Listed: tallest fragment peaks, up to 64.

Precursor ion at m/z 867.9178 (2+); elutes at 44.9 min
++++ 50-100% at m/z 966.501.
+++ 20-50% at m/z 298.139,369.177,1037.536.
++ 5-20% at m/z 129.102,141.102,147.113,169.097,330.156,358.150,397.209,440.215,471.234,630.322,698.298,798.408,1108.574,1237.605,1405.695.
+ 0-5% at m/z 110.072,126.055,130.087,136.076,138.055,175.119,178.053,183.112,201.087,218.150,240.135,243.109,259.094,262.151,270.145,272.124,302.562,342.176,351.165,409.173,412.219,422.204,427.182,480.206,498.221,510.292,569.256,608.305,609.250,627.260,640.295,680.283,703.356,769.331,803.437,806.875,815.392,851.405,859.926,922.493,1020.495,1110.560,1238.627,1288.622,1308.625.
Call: EEAPAEAAPAPAPAAESR
Est. probability: 99%
Modifications: none; Formula: C73H115N21O28; Precursor mass error: -0.6 ppm; Bonds covered: 11 of 17; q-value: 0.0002; Taxon: Tenebrio molitor; Measured neutral mass: 1733.821 Da
Labelled peaks: {"966.50": "y10", "1037.54": "y11", "369.18": "int. EAPA", "298.14": "int. EAP", "798.41": "y8", "1108.57": "y12", "440.22": "int. PAEAA", "169.10": "int. AP", "630.32": "y6", "698.30": "b7", "1237.61": "y13", "1405.70": "y15", "141.10": "int. AP-CO", "498.22": "b5", "769.33": "b8", "262.15": "y2", "1020.50": "y11-NH3", "627.26": "b6", "480.21": "b5-H2O", "259.09": "b2", "175.12": "y1", "703.36": "y15 2+", "201.09": "int. EA", "609.25": "b6-H2O", "409.17": "b4-H2O", "272.12": "int. AEA", "680.28": "b7-H2O", "240.14": "int. APA", "427.18": "b4"}

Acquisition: Derived from Tenebrio molitor. Protease used: trypsin. The instrument in this experiment was Q Exactive HF; ions were fragmented by HCD.